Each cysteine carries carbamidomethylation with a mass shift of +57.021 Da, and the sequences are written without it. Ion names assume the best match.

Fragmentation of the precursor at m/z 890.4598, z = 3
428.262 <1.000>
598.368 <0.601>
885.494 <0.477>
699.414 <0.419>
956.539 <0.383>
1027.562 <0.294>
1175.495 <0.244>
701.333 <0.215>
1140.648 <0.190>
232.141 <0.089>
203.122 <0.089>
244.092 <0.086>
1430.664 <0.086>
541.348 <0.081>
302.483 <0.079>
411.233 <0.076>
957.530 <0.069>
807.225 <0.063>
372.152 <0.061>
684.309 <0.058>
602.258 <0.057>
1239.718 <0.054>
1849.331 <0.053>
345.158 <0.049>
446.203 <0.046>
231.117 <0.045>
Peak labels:
232.14 → y2 +GR
428.26 → y4 +PV
541.35 → y5 +I
598.37 → y6 +G
699.41 → y7 +T
885.49 → y8 +W
956.54 → y9 +A
1027.56 → y10 +A
1140.65 → y11 +I
1239.72 → y12 +V
231.12 → b2 +MV
345.16 → b3 +N
602.26 → b5 +EQ
701.33 → b6 +V
1175.50 → b10
1430.66 → b13 +IAA
411.23 → y4-NH3
684.31 → b6-NH3
203.12 → a2
244.09 → int NE
372.15 → int NEQ
Peptide call: MVNEQVTEEDIAAVIAAWTGIPVGR 99%
Formula: C117H189N31O38S | Monoisotopic mass: 2668.3531 Da | Precursor error: +1.7 ppm | Matched intensity: 94% | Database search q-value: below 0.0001 | Residues whose order the peaks leave open: M1-V2, E4-Q5, T7-D10, I11-A13, P22-V23, G24-R25

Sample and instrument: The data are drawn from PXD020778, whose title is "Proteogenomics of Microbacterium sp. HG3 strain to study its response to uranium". The sample under study is from Microbacterium sp. Sample details: strain: HG3. Protease: trypsin. The mass spectrometer was Q Exactive HF.